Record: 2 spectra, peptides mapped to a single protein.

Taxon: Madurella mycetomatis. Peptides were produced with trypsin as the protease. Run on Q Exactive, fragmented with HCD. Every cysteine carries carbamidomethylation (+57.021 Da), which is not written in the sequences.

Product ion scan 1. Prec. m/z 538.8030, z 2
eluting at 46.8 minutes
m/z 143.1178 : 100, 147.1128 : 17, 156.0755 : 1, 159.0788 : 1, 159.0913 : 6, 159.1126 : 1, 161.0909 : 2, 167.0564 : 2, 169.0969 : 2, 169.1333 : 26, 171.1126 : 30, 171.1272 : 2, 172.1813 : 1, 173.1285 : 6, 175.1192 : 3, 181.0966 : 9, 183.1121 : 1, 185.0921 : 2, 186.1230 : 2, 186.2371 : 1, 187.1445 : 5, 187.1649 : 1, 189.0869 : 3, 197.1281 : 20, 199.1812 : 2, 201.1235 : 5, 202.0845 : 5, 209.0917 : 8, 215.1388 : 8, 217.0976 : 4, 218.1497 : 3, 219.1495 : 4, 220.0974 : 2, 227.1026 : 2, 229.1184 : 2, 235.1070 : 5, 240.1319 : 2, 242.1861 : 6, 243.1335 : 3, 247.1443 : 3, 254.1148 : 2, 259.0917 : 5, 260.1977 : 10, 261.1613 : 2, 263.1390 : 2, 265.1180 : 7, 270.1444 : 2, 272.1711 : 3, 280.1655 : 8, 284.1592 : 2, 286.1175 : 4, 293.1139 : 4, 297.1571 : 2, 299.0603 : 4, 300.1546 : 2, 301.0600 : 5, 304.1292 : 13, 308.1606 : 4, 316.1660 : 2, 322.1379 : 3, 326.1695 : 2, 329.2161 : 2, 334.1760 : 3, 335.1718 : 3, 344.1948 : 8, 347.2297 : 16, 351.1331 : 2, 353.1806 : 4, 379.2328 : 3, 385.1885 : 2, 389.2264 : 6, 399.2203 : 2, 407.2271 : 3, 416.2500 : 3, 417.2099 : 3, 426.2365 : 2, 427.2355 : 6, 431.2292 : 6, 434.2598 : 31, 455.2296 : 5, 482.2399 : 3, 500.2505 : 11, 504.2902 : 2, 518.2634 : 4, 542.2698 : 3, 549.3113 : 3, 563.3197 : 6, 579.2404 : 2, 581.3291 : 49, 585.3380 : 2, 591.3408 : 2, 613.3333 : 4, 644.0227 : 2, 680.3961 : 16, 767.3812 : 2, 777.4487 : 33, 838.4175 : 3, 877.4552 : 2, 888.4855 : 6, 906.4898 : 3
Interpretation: GIEPVFSSLK
Certainty: very strong
Annotated peaks: 143.1178: a2; 147.1128: y1; 169.1333: int. PV-28; 171.1126: b2; 173.1285: int. SL-28; 183.1121: int. SL-18; 197.1281: int. PV; 201.1235: int. SL; 209.0917: int. EP-18; 215.1388: int. IE-28; 217.0976: int. FS-18; 219.1495: int. VF-28; 227.1026: int. EP; 235.1070: int. FS; 242.1861: y2-18; 243.1335: int. IE; 247.1443: int. VF; 260.1977: y2; 300.1546: b3; 304.1292: int. FSS-18; 308.1606: int. EPV-18; 316.1660: int. VFS-18; 322.1379: int. FSS; 326.1695: int. EPV; 329.2161: y3-18; 334.1760: int. VFS; 344.1948: int. PVF; 347.2297: y3; 389.2264: y7^2+; 416.2500: y4-18; 431.2292: int. PVFS; 434.2598: y4; 518.2634: int. PVFSS; 563.3197: y5-18; 581.3291: y5; 680.3961: y6; 777.4487: y7; 888.4855: y8-18; 906.4898: y8

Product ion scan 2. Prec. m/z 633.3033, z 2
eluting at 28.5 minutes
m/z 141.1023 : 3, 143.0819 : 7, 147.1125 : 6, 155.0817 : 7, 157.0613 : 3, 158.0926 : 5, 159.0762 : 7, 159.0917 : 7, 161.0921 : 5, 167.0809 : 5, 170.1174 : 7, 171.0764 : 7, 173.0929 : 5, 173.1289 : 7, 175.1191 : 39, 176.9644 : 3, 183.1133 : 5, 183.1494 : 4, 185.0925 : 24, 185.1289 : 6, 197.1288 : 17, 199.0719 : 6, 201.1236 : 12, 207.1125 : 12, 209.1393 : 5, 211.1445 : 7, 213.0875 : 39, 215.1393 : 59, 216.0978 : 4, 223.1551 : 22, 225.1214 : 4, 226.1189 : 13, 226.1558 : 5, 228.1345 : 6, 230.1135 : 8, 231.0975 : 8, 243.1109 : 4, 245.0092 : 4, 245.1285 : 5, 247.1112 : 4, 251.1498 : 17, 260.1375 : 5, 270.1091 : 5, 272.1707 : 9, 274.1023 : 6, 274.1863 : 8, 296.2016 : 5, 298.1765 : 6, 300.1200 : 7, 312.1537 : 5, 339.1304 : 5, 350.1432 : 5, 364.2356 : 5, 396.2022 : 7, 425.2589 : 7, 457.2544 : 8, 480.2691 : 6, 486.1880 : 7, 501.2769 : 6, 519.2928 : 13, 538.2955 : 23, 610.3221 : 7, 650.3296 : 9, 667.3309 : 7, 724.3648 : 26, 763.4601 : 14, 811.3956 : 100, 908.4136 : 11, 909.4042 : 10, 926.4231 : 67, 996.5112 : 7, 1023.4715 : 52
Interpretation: EIPDSGEYTVR
Certainty: very strong
Annotated peaks: 158.0926: y1-17; 173.1289: int. TV-28; 175.1191: y1; 183.1133: int. TV-18; 183.1494: int. IP-28; 185.0925: int. PD-28; 201.1236: int. TV; 211.1445: int. IP; 213.0875: int. PD; 215.1393: a2; 225.1214: b2-18; 274.1023: int. SGE; 274.1863: y2; 300.1200: int. PDS; 538.2955: y4; 667.3309: y5; 724.3648: y6; 811.3956: y7; 908.4136: y8-18; 909.4042: y8-17; 926.4231: y8; 1023.4715: y9

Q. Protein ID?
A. Fatty acid synthase subunit alpha (MMYC01_208575, A0A175W1B6).